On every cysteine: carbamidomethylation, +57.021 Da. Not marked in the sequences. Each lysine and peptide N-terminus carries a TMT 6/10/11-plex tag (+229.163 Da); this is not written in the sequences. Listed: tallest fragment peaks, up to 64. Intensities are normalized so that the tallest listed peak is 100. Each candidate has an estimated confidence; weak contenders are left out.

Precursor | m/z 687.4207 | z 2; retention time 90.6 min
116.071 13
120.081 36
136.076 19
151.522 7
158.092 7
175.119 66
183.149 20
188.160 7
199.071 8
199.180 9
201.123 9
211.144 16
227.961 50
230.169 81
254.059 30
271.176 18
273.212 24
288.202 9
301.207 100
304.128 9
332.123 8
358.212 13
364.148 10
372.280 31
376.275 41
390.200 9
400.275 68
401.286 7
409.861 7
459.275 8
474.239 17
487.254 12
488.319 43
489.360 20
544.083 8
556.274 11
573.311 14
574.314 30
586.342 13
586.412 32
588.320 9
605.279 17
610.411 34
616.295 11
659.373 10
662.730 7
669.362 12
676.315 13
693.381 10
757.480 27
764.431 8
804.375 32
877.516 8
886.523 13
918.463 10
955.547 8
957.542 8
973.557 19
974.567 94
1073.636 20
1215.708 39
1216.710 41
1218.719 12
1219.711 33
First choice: AVPIFESLIR
Conf.: 99%
Other candidates: -
Bonds covered: 9 of 9
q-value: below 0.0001
Protein: N(Alpha)-acetyltransferase 15/16, isoform A (Naa15-16, Q9VWI2)
Residues: 243-252
Precursor neutral mass: 1372.827 Da
Peak identities: 120.081 is Imm-F | 158.092 is y1-NH3 | 175.119 is y1 | 183.149 is internal-PI-CO | 201.123 is internal-SL | 211.144 is internal-PI | 230.169 is cleaved tag | 271.176 is y2-NH3 | 273.212 is a1 | 288.202 is y2 | 301.207 is b1 | 358.212 is internal-PIF | 364.148 is internal-FES | 372.280 is a2 | 390.200 is internal-IFE | 400.275 is b2 | 401.286 is y3 | 487.254 is internal-PIFE | 488.319 is y4 | 610.411 is b4 | 757.480 is b5 | 764.431 is y6 | 877.516 is y7 | 886.523 is b6 | 955.547 is b7-H2O | 957.542 is y8-NH3 | 973.557 is b7 | 974.567 is y8 | 1073.636 is y9

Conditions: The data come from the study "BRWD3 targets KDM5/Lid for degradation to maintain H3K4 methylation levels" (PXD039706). The sample was obtained from Drosophila melanogaster. The sample: material: embryos; time: 18-24 h after egg laying; extract: anti-HA immunoprecipitation; mixed conditions: BRWD3-HA IP and Oregon-R control IP, 3 replicates each. Digestion enzyme: trypsin. How were the spectra acquired? On Orbitrap Fusion, using HCD.